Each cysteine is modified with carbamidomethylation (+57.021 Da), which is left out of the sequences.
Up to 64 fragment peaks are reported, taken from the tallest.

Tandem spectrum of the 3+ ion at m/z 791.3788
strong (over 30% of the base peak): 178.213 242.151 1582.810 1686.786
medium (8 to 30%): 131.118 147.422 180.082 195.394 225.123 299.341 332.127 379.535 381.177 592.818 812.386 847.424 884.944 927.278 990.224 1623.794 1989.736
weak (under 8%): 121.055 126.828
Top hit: LQEMALPAAEGHDVTNASGVSM[Oxidation]K (60%)
Neutral mass: 2371.115 Da
Fragment ions:
y17: 1686.786
b2: 242.151
b2-NH3: 225.123
int. EMA: 332.127
y3: 381.177

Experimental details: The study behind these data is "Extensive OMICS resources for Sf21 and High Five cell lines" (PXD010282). The study covers Spodoptera frugiperda and Trichoplusia ni. Experimental condition: strain: High Five; material: cells; extract: tryptic peptides, high pH reversed-phase prefractionated; method: MaxQuant Andromeda peak list, HCD FTMS. The peptides result from digestion with trypsin. Charge deconvolution was applied to those fragments whose charge was readable.